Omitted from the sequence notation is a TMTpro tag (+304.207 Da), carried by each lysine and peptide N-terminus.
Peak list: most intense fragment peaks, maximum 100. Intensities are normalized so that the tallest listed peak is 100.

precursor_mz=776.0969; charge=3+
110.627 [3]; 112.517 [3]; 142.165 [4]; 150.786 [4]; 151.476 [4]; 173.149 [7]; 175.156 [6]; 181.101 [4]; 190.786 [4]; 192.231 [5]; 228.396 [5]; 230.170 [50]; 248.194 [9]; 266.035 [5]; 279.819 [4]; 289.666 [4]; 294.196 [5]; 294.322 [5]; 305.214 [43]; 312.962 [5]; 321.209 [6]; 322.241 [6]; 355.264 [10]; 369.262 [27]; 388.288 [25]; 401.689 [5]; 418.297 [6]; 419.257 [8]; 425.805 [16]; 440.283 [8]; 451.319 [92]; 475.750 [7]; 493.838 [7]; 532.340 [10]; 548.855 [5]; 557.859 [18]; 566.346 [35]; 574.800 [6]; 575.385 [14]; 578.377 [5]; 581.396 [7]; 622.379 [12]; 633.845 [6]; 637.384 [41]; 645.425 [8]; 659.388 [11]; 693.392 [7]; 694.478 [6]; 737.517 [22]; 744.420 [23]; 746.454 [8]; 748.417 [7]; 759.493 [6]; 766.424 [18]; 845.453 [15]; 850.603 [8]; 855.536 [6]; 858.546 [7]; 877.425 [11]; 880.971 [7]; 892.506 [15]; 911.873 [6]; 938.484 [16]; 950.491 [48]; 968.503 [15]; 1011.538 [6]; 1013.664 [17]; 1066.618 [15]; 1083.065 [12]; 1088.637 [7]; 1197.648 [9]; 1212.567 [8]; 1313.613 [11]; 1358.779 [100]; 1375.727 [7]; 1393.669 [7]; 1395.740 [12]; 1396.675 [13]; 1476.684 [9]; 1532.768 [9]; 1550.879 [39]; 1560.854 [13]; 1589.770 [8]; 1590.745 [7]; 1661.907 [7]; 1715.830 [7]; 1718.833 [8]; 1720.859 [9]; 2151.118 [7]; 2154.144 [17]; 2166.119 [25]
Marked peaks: y1 = 451.319; y2 = 566.346; y3 = 637.384; y4 = 766.424; y5 = 968.503; y7 = 1212.567; y8 = 1313.613; y9 = 1476.684; y10 = 1589.770; b1 = 737.517; b1²⁺ = 369.262; b2 = 850.603; b2²⁺ = 425.805; b3 = 1013.664; b4²⁺ = 557.859; b5²⁺ = 622.379; b6 = 1358.779; b7 = 1560.854; b8²⁺ = 845.453; b9²⁺ = 880.971; b10²⁺ = 938.484; y4-H2O = 748.417; y5-H2O = 950.491; y5-H2O²⁺ = 475.750; b4-H2O²⁺ = 548.855; whole tag = 305.214
Call: KLYTEDW[Oxidation]EADK (good)
Modified residues: oxidation on W7
Formula: C87[13C]21H167N17[15N]6O32
Theoretical neutral mass: 2325.2674 Da
Error: +0.6 ppm
Matched intensity: 51%
Cleavages seen: 10 of 10
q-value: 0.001
Neutral mass: 2325.269 Da

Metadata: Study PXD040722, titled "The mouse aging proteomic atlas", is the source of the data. The sample was obtained from Mus musculus. Experimental condition: strain: C57BL/6J; genotype: wild type; mixed in run: ages 6, 15, 24 and 30 months. Proteins were subjected to digestion with trypsin. The spectra were recorded on Orbitrap Fusion Lumos.